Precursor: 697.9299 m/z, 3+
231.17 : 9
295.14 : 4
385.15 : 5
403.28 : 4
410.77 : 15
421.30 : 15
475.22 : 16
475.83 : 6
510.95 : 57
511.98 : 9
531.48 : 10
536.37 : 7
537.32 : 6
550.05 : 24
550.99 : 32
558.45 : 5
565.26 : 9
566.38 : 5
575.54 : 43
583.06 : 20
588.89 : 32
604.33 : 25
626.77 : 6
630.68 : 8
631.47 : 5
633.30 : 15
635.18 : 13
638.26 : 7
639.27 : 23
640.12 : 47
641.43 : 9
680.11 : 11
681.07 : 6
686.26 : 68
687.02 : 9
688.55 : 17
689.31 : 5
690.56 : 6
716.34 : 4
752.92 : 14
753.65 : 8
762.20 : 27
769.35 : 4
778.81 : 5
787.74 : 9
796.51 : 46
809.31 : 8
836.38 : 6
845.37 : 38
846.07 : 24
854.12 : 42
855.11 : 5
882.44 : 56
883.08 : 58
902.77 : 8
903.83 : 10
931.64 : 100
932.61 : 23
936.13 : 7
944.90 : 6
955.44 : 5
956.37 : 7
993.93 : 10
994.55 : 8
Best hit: DDGDS(ph)EDEEAERQDFVR (confident)
Mods: phosphorylation on S5; Molecular formula: C79H119N24O41P; Precursor mass error: -1.1 ppm; Backbone bonds with an ion: 11 of 16; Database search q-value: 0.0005; Measured neutral mass: 2090.768 Da
Assignments: b2 231.17 | b4-H2O 385.15 | y6++ 410.77 | y3 421.30 | y7++ 475.22 | y8++ 510.95 | y4 536.37 | y9++ 575.54 | y10++ 640.12 | y11-H2O++ 688.55 | b7-H3PO4 716.34 | y12-H2O++ 752.92 | y12++ 762.20 | b13++ 778.81 | b14-H3PO4++ 787.74 | y13-H3PO4++ 796.51 | y13++ 845.37 | y14-H3PO4++ 854.12 | y15-H3PO4++ 882.44 | y14++ 902.77 | y15++ 931.64

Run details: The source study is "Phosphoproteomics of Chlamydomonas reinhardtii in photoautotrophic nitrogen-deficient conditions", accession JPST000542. The study asks which phosphorylation events depend on the kinase TAR1 in Chlamydomonas reinhardtii under photoautotrophic nitrogen-deficient conditions with air containing 5% CO2. Wild type, the tar1-1 mutant and a third line (C1, probably a complemented line) were sampled at 0, 0.5 and 6 h, with four replicates each, for phosphoproteomics. The sample: organism: Chlamydomonas reinhardtii; material: cells; genotype: wild type; medium: photoautotrophic, nitrogen-deficient, air with 5% CO2. Proteins were subjected to digestion with trypsin. Measured on LTQ Orbitrap. MS2 resolution: low (0.5 m/z tolerance).